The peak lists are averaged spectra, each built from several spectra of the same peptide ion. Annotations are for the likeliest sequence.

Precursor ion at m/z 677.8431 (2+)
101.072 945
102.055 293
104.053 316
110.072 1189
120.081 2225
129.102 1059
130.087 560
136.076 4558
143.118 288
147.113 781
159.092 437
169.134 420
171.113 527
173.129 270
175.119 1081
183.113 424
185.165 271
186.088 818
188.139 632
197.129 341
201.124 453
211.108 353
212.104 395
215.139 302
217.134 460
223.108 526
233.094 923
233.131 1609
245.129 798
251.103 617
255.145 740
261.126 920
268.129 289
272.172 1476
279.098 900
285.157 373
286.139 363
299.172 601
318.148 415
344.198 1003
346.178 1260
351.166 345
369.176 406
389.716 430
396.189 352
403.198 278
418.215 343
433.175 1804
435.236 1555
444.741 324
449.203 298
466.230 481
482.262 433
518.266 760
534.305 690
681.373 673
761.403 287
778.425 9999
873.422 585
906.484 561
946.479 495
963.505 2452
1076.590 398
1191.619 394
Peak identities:
imm(Q) 101.072
imm(F) 120.081
imm(Y) 136.076
int. IG-CO 143.118
int. IG 171.113
y1 175.119
int. GQ 186.088
int. PF-CO 217.134
int. YP-CO 233.131
int. PF 245.129
a2 251.103
y2-NH3 255.145
int. YP 261.126
int. S[Formyl]IG-H2O 268.129
y2 272.172
b2 279.098
int. S[Formyl]IG 286.139
int. IGQ 299.172
int. PFV 344.198
y6(2+) 389.716
y3 435.236
b4 449.203
y4 534.305
y5 681.373
y6-NH3 761.403
y6 778.425
y7 906.484
y8-NH3 946.479
y8 963.505
y9 1076.590
y10 1191.619
Candidate sequences: {"YS[Formyl]IGQPFVYPR": "leaning, 80%", "[Formyl]-YSIGQPFVYPR": "doubtful, 15%"}
Source protein: Citrate synthase (gltA, P0ABH7)
Residues: 179-189
Protein's organism: Escherichia coli

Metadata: This one is from Escherichia coli. MS/MS fragmentation: HCD.